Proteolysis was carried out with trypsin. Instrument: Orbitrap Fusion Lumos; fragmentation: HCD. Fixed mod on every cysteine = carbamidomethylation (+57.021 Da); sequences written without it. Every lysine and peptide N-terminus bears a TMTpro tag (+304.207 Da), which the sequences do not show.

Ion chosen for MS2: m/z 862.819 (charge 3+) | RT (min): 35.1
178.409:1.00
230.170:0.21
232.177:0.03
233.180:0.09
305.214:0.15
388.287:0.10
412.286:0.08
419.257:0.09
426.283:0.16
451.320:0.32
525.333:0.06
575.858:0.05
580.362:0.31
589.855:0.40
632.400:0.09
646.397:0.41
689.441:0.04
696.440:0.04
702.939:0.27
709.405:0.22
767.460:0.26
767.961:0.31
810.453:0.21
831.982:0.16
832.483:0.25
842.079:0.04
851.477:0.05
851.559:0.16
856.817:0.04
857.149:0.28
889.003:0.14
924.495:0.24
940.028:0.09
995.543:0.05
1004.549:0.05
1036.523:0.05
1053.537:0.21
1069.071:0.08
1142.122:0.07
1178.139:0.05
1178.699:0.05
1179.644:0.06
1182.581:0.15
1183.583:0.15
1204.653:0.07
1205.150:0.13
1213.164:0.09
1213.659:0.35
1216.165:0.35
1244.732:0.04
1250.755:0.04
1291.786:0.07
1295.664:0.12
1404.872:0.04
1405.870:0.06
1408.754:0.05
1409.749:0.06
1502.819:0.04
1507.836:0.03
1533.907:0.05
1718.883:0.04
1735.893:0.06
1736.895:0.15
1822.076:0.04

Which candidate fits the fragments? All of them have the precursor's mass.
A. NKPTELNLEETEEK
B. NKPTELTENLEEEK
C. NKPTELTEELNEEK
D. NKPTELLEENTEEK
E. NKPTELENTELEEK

Candidate D.

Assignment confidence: 99%
Interpreted peaks: 305.214: intact tag | 419.257: b(1) | 426.283: b(2) 2+ | 451.320: y(1) | 525.333: b(4) 2+ | 580.362: y(2) | 589.855: b(5) 2+ | 646.397: b(6) 2+ | 702.939: b(7) 2+ | 709.405: y(3) | 767.460: b(8) 2+ | 767.961: b(8) 2+ isotope | 810.453: y(4) | 831.982: b(9) 2+ | 832.483: b(9) 2+ isotope | 851.559: b(2) | 856.817: prec-H2O 3+ | 857.149: prec-NH3 3+ | 889.003: b(10) 2+ | 924.495: y(5) | 995.543: b(12)-NH3 2+ | 1053.537: y(6) | 1178.699: b(5) | 1182.581: y(7) | 1183.583: y(7) isotope | 1291.786: b(6) | 1295.664: y(8) | 1404.872: b(7) | 1405.870: b(7) isotope | 1408.754: y(9) | 1409.749: y(9) isotope | 1533.907: b(8) | 1735.893: y(12)